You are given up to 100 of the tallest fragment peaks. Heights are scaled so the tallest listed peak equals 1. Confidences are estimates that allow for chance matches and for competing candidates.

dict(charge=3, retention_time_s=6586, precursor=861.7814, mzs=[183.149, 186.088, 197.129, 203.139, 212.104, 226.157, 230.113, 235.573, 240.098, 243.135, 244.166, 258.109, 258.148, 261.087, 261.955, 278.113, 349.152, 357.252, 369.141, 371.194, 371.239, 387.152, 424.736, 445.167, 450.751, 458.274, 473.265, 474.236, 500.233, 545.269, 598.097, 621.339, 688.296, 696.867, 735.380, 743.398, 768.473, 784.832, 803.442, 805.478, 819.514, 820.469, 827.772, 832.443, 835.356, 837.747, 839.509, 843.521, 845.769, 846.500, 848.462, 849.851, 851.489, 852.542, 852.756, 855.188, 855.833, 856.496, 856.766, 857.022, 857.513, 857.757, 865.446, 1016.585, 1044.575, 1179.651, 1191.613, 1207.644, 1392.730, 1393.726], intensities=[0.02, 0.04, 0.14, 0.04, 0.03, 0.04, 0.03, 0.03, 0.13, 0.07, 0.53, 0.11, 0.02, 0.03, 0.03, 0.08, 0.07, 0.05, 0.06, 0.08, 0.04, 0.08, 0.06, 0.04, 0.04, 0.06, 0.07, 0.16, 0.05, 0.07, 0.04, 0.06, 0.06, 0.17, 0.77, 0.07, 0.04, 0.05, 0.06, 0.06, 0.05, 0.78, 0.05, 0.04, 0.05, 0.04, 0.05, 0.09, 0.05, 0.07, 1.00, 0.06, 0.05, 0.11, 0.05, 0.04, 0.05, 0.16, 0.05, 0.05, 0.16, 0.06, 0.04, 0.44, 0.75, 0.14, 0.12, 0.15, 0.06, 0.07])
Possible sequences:
1) RTISYNLPVYNAFGMIEQEIPK [0.99]
PTMs: none | Molecular formula: C118H183N29O34S | Error: +0.8 ppm | Intensity explained: 76% | Cleavages seen: 12 of 21 | Neutral mass: 2582.322 Da | Residues the ladder does not order: R1-I3, N11-A12, F13-I16, E17-E19, P21-K22
Identified fragments: {"186.088": "internal NA", "197.129": "internal PV", "226.157": "y(2)-H2O", "230.113": "internal EQ-CO", "240.098": "internal EQ-H2O", "243.135": "internal IE", "244.166": "y(2)", "258.109": "internal EQ", "278.113": "internal YN", "349.152": "internal YNA", "357.252": "y(3)", "369.141": "internal EQE-H2O", "371.194": "internal IEQ", "371.239": "b(3)", "387.152": "internal EQE", "424.736": "b(7)(2+)", "458.274": "b(4)", "473.265": "b(8)(2+)", "474.236": "internal PVYN", "500.233": "internal IEQE", "621.339": "b(5)", "696.867": "b(12)(2+)", "735.380": "b(6)", "743.398": "y(6)", "820.469": "a(7)", "848.462": "b(7)", "1016.585": "a(9)", "1044.575": "b(9)", "1179.651": "a(10)", "1191.613": "y(10)", "1207.644": "b(10)", "1392.730": "b(12)", "1393.726": "b(12) isotope"}

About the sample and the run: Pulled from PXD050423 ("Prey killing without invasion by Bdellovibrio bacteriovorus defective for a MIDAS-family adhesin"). Sample conditions: organism: Escherichia coli prey with Bdellovibrio bacteriovorus predator; strain: B. bacteriovorus HD100 Δbd0875 on E. coli S17-1; material: empty bdelloplasts enriched by Percoll gradient; genotype: predator deletion of bd0875 (MIDAS adhesin). Digestion: trypsin. Instrument: Q Exactive, HCD.